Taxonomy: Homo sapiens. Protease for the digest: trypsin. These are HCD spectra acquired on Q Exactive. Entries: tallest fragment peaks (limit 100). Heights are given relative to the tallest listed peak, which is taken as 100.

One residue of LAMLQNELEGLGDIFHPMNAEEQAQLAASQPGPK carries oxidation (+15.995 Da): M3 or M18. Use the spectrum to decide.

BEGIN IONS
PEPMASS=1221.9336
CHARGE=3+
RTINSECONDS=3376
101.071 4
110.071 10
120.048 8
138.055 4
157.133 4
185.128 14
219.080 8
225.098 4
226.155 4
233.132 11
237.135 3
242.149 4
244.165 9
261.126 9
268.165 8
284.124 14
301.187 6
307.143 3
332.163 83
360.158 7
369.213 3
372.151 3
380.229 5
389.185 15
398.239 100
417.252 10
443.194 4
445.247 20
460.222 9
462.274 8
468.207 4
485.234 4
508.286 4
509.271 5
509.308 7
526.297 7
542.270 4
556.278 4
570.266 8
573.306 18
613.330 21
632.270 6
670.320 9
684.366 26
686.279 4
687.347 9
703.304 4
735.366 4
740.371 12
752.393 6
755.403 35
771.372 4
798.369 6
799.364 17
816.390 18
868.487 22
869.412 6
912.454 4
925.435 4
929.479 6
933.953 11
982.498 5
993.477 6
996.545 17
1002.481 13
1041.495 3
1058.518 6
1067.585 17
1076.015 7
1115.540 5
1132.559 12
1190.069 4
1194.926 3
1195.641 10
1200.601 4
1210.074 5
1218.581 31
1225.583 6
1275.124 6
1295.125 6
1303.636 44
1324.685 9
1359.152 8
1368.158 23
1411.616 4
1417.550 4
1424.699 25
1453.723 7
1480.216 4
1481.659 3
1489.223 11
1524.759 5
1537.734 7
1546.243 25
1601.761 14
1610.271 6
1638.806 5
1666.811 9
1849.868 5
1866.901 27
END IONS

M3, not M18, is consistent with b3 at 332.163, y23++ at 1218.581 and y25++ at 1303.636. LAM[Oxidation]LQNELEGLGDIFHPMNAEEQAQLAASQPGPK, with M3 as the site.

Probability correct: 99%
What each peak is:
  244.165 y2 +PK
  301.187 y3 +G
  398.239 y4 +P
  526.297 y5 +Q
  613.330 y6 +S
  684.366 y7 +A
  755.403 y8 +A
  868.487 y9 +L
  996.545 y10 +Q
  1067.585 y11 +A
  1195.641 y12 +Q
  1324.685 y13 +E
  1453.723 y14 +E
  1524.759 y15 +A
  1638.806 y16 +N
  1866.901 y18 +PM
  933.953 y18++
  1002.481 y19++ +H
  1076.015 y20++ +F
  1132.559 y21++ +I
  1190.069 y22++ +D
  1218.581 y23++ +G
  1275.124 y24++ +L
  1303.636 y25++ +G
  1368.158 y26++ +E
  1424.699 y27++ +L
  1489.223 y28++ +E
  1546.243 y29++ +N
  1610.271 y30++ +Q
  1666.811 y31++ +L
  185.128 b2 +LA
  332.163 b3 +M[Oxidation]
  445.247 b4 +L
  573.306 b5 +Q
  687.347 b6 +N
  816.390 b7 +E
  929.479 b8 +L
  1058.518 b9 +E
  1115.540 b10 +G
  226.155 y2-H2O
  380.229 y4-H2O
  509.271 y5-NH3
  1849.868 y18-NH3
  925.435 y18-NH3++
  993.477 y19-H2O++
  1210.074 y23-NH3++
  1295.125 y25-NH3++
  1359.152 y26-H2O++
  1480.216 y28-H2O++
  1537.734 y29-NH3++
  1601.761 y30-NH3++
  268.165 b3-CH4SO
  509.308 b5-CH4SO
  556.278 b5-NH3
  670.320 b6-NH3
  752.393 b7-CH4SO
  799.364 b7-NH3
  912.454 b8-NH3
  1041.495 b9-NH3
  157.133 a2
  417.252 a4
  1200.601 precursor-CH4SO+++
  219.080 int. AM[Oxidation]
  233.132 int. M[Oxidation]L-CO
  242.149 int. LQ
  261.126 int. M[Oxidation]L
  372.151 int. QNE
  389.185 int. M[Oxidation]LQ
  460.222 int. AM[Oxidation]LQ
  485.234 int. LQNE
  101.071 immonium Q
  110.071 immonium H